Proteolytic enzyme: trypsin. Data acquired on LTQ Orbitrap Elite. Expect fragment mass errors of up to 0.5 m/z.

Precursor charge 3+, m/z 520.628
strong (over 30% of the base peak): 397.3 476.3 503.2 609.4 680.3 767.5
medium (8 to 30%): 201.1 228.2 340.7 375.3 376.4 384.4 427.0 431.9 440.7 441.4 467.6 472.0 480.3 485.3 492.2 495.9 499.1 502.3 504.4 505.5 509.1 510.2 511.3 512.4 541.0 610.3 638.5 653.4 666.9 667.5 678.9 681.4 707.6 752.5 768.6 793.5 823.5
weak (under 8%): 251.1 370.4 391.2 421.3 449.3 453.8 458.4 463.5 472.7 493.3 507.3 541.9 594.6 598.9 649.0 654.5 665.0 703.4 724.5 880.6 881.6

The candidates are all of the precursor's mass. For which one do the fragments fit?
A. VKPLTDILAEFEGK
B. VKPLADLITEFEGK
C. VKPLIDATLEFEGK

Choice A, VKPLTDILAEFEGK.

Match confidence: 99%
Assignments: 228.2 is b2, 340.7 is y6²⁺, 375.3 is b7-H2O²⁺, 384.4 is b7²⁺, 397.3 is y7²⁺, 421.3 is b4-NH3, 431.9 is b8-H2O²⁺, 440.7 is b8²⁺, 453.8 is y8²⁺, 476.3 is b9²⁺, 480.3 is y4, 511.3 is y9²⁺, 541.0 is b10²⁺, 609.4 is y5, 610.3 is y5 M+1, 654.5 is b6, 666.9 is y12²⁺, 678.9 is b12²⁺, 680.3 is y6, 681.4 is y6 M+1, 707.6 is b13²⁺, 767.5 is b7, 768.6 is b7 M+1, 793.5 is y7, 880.6 is b8